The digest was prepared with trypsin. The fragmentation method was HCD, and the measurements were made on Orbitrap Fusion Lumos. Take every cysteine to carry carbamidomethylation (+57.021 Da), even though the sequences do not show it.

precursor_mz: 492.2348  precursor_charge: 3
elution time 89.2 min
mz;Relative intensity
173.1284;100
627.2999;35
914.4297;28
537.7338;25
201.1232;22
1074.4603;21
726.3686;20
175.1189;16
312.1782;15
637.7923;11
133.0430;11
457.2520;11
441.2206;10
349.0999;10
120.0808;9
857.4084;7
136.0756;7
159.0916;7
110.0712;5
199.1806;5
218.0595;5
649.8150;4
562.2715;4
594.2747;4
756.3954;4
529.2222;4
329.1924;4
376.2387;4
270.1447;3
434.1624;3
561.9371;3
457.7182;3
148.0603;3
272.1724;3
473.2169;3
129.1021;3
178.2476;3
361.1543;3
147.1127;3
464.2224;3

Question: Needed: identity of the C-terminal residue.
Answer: Residue: arginine (R).

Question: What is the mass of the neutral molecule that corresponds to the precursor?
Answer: (m/z − 1.00728) × 3 = 1473.683 Da.

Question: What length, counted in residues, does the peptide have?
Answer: 12 residues long.

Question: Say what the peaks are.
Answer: y(1) +R = 175.1189 | y(2) +H = 312.1782 | y(3) +E = 441.2206 | y(4) +W = 627.2999 | y(5) +V = 726.3686 | y(6) +M = 857.4084 | y(7) +G = 914.4297 | y(7) 2+ = 457.7182 | y(8) +C = 1074.4603 | y(8) 2+ = 537.7338 | y(9) 2+ +L = 594.2747 | y(10) 2+ +S = 637.7923 | b(2) +SL = 201.1232 | y(8)-NH3 2+ = 529.2222 | b(3)-H2O = 270.1447 | a(2) = 173.1284 | internal-CG = 218.0595 | internal-CGM = 349.0999 | internal-SLC = 361.1543 | imm(H) = 110.0712 | imm(C(cam)) = 133.0430 | imm(W) = 159.0916

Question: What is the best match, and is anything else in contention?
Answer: SLSLCGMVWEHR (prob. 99%)

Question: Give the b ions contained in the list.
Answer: b2.

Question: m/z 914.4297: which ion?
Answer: m/z 914.4297 is due to y(7), that is, the last 7 residues (GMVWEHR), charge 1+.

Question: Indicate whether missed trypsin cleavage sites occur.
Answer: No missed sites.

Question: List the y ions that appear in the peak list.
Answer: y1, y2, y3, y4, y5, y6, y7, y8, y9 and y10.